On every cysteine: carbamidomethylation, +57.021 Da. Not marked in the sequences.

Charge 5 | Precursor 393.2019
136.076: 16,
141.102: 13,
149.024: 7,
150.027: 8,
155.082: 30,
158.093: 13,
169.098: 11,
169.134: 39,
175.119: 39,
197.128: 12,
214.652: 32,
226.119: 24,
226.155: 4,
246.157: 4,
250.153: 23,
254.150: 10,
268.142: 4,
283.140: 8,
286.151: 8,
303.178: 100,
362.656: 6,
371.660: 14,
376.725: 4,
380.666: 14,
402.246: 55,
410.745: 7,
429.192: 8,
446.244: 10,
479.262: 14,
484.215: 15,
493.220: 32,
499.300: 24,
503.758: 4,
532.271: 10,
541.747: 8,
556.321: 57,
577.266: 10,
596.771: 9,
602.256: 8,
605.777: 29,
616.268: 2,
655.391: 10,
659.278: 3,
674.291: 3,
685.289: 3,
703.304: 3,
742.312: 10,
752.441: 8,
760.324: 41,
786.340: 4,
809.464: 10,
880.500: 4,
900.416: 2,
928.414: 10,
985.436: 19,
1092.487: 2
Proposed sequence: SGDRGETGPAGPAGPVGPVGAR (0.99)
Modified residues: none | Molecular formula: C81H132N28O29 | Calculated monoisotopic mass: 1960.9715 Da | Order taken from the database: S1-E6
Annotated peaks:
175.119	y1
246.157	y2
303.178	y3
402.246	y4
499.300	y5
250.153	y5(2+)
556.321	y6
655.391	y7
752.441	y8
376.725	y8(2+)
809.464	y9
880.500	y10
602.256	b6
703.304	b7
760.324	b8
380.666	b8(2+)
429.192	b9(2+)
928.414	b10
985.436	b11
493.220	b11(2+)
541.747	b12(2+)
577.266	b13(2+)
605.777	b14(2+)
158.093	y1-NH3
286.151	y3-NH3
685.289	b7-H2O
742.312	b8-H2O
371.660	b8-H2O(2+)
484.215	b11-H2O(2+)
596.771	b14-H2O(2+)
900.416	a10
141.102	internal PA-CO
155.082	internal GP
169.098	internal PA
169.134	internal PV-CO
197.128	internal PV
226.119	internal GPA
254.150	internal GPV
283.140	internal GPAG
479.262	internal PAGPVG

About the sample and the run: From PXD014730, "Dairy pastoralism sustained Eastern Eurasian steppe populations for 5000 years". Species of origin: Homo sapiens. Recorded for this sample: material: dental calculus; extract: demineralized, SP3 protein extraction. enzyme=trypsin. MS used: Q Exactive.